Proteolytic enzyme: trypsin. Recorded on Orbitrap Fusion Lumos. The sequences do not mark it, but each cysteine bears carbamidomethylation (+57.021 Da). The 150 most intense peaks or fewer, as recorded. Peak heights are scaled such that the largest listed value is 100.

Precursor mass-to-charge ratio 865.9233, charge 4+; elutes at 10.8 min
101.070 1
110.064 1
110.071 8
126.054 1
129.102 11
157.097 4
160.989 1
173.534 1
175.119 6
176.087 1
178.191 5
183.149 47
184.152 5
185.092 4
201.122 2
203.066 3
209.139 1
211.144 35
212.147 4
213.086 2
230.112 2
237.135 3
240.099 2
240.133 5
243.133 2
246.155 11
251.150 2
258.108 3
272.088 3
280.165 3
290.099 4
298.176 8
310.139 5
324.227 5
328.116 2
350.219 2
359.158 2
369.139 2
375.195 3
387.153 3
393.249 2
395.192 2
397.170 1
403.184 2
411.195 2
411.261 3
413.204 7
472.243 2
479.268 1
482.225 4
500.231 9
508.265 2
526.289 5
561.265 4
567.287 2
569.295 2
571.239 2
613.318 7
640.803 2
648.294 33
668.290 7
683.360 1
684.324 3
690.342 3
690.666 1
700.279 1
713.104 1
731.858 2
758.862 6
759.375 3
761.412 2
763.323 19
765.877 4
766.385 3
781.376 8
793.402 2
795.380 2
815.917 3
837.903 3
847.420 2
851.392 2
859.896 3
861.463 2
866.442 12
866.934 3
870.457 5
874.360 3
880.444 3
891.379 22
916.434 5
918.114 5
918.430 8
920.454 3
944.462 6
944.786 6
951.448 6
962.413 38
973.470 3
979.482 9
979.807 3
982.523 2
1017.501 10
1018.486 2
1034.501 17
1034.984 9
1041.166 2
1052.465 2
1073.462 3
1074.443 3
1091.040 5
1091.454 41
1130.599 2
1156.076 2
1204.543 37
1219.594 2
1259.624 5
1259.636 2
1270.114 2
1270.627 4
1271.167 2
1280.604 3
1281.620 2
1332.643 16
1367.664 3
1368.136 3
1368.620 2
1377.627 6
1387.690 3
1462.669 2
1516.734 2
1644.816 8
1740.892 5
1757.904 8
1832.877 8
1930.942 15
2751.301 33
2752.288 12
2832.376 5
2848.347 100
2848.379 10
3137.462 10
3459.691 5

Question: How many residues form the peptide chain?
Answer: The peptide has 31 residues.

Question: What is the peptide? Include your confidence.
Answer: LPISDSPPDTQEIHVIEQEKLEAQDSGEEAR, probability 0.99

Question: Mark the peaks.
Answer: 101.070 [imm. Q]; 110.071 [imm. H]; 157.097 [int(SP-CO)]; 175.119 [y1]; 183.149 [a2]; 184.152 [a2 iso1]; 185.092 [int(SP)]; 201.122 [int(IS)]; 203.066 [int(SD)]; 209.139 [int(HV-CO)]; 211.144 [b2]; 212.147 [b2 iso1]; 213.086 [int(PD)]; 230.112 [int(TQ)]; 237.135 [int(HV)]; 240.099 [int(QE-H2O)]; 243.133 [int(EI)]; 246.155 [y2]; 251.150 [int(IH)]; 258.108 [int(QE)]; 272.088 [int(SDS-H2O)]; 280.165 [int(PIS-H2O)]; 290.099 [int(SDS)]; 298.176 [int(PIS)]; 310.139 [int(PPD)]; 324.227 [b3]; 350.219 [int(IHV)]; 359.158 [int(TQE)]; 369.139 [int(EQE-H2O)]; 375.195 [y3]; 387.153 [int(EQE)]; 393.249 [b4-H2O]; 397.170 [int(DSPP)]; 403.184 [int(ISDS)]; 411.261 [b4]; 413.204 [int(PISD)]; 472.243 [int(TQEI)]; 500.231 [int(IEQE)]; 526.289 [b5]; 561.265 [y5]; 571.239 [int(PDTQE)]; 613.318 [b6]; 648.294 [y6]; 668.290 [int(PPDTQE)]; 684.324 [int(PDTQEI)]; 763.323 [y7]; 765.877 [b14++]; 766.385 [b14++ iso1]; 795.380 [y14++]; 851.392 [y15-NH3++]; 859.896 [y15++]; 874.360 [y8-NH3]; 891.379 [y8]; 916.434 [y16++]; 962.413 [y9]; 1034.501 [y18++]; 1073.462 [y10-H2O]; 1074.443 [y10-NH3]; 1091.040 [y19++]; 1091.454 [y10]; 1204.543 [y11]; 1219.594 [y21++]; 1270.114 [y22++]; 1280.604 [b12]; 1332.643 [y12]; 1930.942 [y17]; 2751.301 [y24]; 2752.288 [y24 iso1]; 2848.347 [y25]; 3137.462 [y28]

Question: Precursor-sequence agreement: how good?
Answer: The error is 0.0 ppm, given a calculated m/z of 865.9233.